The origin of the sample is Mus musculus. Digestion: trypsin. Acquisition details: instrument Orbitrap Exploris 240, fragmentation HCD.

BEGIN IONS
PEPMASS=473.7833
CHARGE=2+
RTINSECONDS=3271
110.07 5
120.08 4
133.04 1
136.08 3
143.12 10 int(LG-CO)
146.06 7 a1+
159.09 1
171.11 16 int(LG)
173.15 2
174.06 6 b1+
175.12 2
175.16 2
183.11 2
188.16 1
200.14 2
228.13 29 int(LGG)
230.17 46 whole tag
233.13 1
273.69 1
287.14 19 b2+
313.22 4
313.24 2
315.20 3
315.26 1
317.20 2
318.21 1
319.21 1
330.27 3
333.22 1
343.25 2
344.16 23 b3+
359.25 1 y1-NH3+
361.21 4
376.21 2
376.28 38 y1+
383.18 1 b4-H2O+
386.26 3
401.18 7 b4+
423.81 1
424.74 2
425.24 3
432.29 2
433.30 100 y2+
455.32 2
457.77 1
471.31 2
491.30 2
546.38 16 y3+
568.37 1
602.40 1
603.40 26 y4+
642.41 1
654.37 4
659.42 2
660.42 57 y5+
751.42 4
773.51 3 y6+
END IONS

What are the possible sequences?
- [Acetyl]-MLGGLGK[TMT6plex] | 0.99